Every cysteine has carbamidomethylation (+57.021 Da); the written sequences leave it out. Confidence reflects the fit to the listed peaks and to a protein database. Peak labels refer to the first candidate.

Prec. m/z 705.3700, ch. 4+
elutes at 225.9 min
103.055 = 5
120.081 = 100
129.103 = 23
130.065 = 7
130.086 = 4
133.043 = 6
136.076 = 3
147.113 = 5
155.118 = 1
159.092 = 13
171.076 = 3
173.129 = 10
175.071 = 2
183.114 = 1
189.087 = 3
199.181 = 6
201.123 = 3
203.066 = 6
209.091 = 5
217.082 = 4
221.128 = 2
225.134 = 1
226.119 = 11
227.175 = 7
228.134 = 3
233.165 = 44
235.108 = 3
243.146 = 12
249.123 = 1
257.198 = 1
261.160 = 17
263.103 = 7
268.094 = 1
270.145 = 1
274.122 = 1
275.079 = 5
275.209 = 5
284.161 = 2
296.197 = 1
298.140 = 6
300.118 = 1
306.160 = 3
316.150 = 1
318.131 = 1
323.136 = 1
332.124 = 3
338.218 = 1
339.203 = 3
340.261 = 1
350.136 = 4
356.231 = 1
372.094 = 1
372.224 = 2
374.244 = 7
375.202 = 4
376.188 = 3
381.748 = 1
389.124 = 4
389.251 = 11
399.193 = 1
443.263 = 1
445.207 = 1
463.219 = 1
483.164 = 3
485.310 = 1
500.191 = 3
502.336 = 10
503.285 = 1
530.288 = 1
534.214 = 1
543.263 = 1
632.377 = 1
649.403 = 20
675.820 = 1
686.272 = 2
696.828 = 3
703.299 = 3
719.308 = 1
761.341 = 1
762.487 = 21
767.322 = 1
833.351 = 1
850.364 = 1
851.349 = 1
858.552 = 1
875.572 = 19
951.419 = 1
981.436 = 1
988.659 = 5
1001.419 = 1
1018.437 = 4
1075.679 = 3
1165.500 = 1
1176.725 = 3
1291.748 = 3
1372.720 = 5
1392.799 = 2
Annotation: y1+ +K = 147.113; y2+ +K = 275.209; y3+ +N = 389.251; y4+ +L = 502.336; y5+ +F = 649.403; y6+ +L = 762.487; y6++ = 381.748; y7+ +I = 875.572; y8+ +I = 988.659; y9+ +S = 1075.679; y10+ +T = 1176.725; y11+ +D = 1291.748; y12+ +T = 1392.799; b2+ +LF = 261.160; b3+ +D = 376.188; b4+ +S = 463.219; b7+ +ICN = 850.364; y1-H2O+ = 129.103; y1-NH3+ = 130.086; y2-H2O+ = 257.198; y3-NH3+ = 372.224; y4-NH3+ = 485.310; y5-NH3+ = 632.377; y7-NH3+ = 858.552; b2-H2O+ = 243.146; b4-H2O+ = 445.207; b7-NH3+ = 833.351; a2+ = 233.165; internal TS-H2O = 171.076; internal SI-CO = 173.129; internal DS-CO = 175.071; internal SI-H2O = 183.114; internal TS = 189.087; internal II-CO = 199.181; internal SI = 201.123; internal DS = 203.066; internal TD = 217.082; internal FT-CO = 221.128; internal II = 227.175; internal LN = 228.134; internal FD-CO = 235.108; internal FT = 249.123; internal FD = 263.103; internal IC = 274.122; internal CN = 275.079; internal DSI-H2O = 298.140; internal TDT-H2O = 300.118; internal DSI = 316.150; internal TDT = 318.131; internal FDS-H2O = 332.124; internal IIL = 340.261; internal FDS = 350.136; internal LNK = 356.231; internal ILF = 374.244; internal FLN = 375.202; internal CNN = 389.124; internal NNKW = 543.263; imm. F = 120.081; imm. C(cam) = 133.043; imm. W = 159.092
Potential peptides:
1. LFDSICNNKWFTDTSIILFLNKK with an M+1 precursor - 40%
2. LFDSICN(+0.98)NKWFTDTSIILFLNKK - 30%
3. LFDSICNN(+0.98)KWFTDTSIILFLNKK - 20%
Neutral mass: 2817.451 Da (M+1 peak)

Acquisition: The origin of the sample is Homo sapiens. The protein sample was treated with trypsin for digestion. The technique used to fragment the peptides was HCD.